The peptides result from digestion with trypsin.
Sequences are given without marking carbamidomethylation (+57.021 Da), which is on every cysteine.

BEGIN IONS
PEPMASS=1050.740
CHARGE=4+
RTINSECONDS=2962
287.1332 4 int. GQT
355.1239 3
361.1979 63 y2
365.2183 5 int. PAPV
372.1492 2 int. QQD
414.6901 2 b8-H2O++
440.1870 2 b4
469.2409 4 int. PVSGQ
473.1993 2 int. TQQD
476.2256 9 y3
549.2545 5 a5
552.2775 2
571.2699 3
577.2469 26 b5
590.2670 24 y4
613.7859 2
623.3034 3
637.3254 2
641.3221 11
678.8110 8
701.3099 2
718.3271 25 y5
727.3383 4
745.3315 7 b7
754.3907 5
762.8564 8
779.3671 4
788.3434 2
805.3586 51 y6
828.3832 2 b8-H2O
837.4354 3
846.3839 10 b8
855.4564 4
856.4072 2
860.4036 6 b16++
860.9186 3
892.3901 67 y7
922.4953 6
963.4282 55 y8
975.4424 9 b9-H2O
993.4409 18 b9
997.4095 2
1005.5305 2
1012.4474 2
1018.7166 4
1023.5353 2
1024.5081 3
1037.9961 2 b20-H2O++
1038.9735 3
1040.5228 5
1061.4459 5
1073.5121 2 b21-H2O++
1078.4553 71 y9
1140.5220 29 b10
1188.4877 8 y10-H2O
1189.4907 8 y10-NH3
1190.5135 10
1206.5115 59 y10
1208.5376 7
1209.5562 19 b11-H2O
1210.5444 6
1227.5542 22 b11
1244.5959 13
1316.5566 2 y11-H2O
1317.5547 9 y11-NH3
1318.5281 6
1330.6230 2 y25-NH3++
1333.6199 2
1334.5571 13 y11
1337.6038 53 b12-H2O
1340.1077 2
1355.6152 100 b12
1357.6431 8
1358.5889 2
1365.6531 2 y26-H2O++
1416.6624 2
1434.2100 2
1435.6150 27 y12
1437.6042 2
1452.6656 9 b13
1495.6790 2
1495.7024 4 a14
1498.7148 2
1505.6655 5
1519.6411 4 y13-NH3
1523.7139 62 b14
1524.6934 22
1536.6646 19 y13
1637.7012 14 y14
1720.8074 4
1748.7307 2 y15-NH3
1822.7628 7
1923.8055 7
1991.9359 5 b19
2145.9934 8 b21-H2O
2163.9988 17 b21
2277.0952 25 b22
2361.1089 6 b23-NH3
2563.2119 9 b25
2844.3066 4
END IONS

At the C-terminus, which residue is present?
Arginine [R].

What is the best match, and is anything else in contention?
- TSNHHPATFFSQPAPVSGQTALTGQTTTQQDASSQNDWR | 0.99

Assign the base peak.
m/z 1355.6152 is identified as b12, representing the first 12 residues (TSNHHPATFFSQ), charge 1+.

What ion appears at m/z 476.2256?
At m/z 476.2256 the ion is y3, which denotes the last 3 residues (DWR), charge 1+.

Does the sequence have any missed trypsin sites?
Zero missed sites.

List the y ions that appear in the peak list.
y2, y3, y4, y5, y6, y7, y8, y9, y10, y11, y12, y13 and y14.